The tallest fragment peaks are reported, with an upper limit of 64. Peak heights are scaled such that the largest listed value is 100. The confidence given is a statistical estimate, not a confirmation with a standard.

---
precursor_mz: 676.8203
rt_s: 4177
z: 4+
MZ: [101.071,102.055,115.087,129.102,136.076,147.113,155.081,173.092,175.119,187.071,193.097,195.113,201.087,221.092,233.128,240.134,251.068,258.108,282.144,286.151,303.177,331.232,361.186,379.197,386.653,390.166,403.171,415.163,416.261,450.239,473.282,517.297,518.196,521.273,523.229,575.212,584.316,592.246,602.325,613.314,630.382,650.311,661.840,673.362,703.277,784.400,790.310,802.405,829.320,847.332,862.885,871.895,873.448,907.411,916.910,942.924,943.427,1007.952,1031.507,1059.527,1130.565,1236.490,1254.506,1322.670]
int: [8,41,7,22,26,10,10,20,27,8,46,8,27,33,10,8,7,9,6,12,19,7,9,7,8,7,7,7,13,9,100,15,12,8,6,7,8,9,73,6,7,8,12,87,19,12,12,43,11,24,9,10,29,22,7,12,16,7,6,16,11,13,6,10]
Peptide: [+57.0215]-EPHDGQSGPYEKPPPSAAEAEGLQR
Probability: 0.80
Alternatives: EPH[+57.0215]DGQSGPYEKPPPSAAEAEGLQR - 0.05
The fragments leave the site open.
From protein: Uncharacterized protein (D9Q98_003956, A0A9D4YXY1)
Species: Chlorella vulgaris
Neutral mass: 2703.252 Da
Labelled peaks (first sequence): imm Q 101.071 | imm E 102.055 | imm Y 136.076 | internal GP 155.081 | internal AE-CO 173.092 | y1 175.119 | b1 187.071 | internal PP 195.113 | internal AE 201.087 | internal AEG 258.108 | internal PPS 282.144 | y2-NH3 286.151 | y2 303.177 | internal PPPS 379.197 | internal PYE 390.166 | b3-H2O 403.171 | y3 416.261 | y4 473.282 | b4-H2O 518.196 | internal PPPSAA 521.273 | y5-H2O 584.316 | y5 602.325 | y12++ 613.314 | y13++ 661.840 | y6 673.362 | b6-H2O 703.277 | y7-H2O 784.400 | b7-H2O 790.310 | y7 802.405 | b8-H2O 847.332 | b16-H2O++ 871.895 | y8 873.448 | b17-H2O++ 907.411 | b18-H2O++ 942.924 | b18-NH3++ 943.427 | y10 1031.507 | b11-H2O 1236.490 | b11 1254.506 | y13 1322.670

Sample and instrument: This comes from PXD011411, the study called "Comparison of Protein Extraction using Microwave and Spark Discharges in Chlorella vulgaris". The specimen is from Chlorella vulgaris. Sample details: material: whole cells; treatment: spark discharge; extract: pellet; time: directly processed. Digestion was done with trypsin. The mass spectrometer used was Q Exactive, with HCD as the fragmentation method.